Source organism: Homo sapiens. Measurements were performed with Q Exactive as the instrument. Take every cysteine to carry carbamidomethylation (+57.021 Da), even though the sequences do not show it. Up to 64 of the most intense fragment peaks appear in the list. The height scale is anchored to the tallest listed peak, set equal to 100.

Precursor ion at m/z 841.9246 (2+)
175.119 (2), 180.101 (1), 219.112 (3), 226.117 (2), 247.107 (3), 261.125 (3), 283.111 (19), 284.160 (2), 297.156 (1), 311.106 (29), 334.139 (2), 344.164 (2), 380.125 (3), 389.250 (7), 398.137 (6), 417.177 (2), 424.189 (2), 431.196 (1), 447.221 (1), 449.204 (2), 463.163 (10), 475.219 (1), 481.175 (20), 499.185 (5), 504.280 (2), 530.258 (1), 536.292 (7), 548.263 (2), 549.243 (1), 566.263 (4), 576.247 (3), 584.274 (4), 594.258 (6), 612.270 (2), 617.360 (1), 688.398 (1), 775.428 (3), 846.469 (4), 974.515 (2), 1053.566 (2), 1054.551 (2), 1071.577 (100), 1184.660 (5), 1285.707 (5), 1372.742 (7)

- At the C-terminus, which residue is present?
  It is arginine (R).

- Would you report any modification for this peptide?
  Yes, the peptide carries oxidation on M1.

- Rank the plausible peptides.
  M[+15.9949]YSTIPQASALDLTR
P(correct): 0.99

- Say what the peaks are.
  1071.577 = y(10)+ | 311.106 = b(2)+ | 481.175 = b(4)-H2O+ | 283.111 = a(2)+ | 389.250 = y(3)+ | 1372.742 = y(13)+ | 536.292 = y(10)++ | 398.137 = b(3)+ | 594.258 = b(5)-H2O+ | 1184.660 = y(11)+ | 499.185 = b(4)+ | 1285.707 = y(12)+ | 846.469 = y(8)+ | 584.274 = a(5)+ | 775.428 = y(7)+ | 380.125 = b(3)-H2O+ | 247.107 = b(2)-CH4SO+ | 548.263 = b(5)-CH4SO+ | 612.270 = b(5)+ | 175.119 = y(1)+ | 504.280 = y(4)+ | 1053.566 = y(10)-H2O+ | 334.139 = b(3)-CH4SO+ | 1054.551 = y(10)-NH3+ | 226.117 = int. PQ | 617.360 = y(5)+ | 297.156 = int. PQA | 688.398 = y(6)+

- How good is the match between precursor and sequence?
  Taking 841.9245 as the calculated m/z, the error equals +0.1 ppm.

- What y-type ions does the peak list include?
  y1, y3, y4, y5, y6, y7, y8, y10, y11, y12 and y13.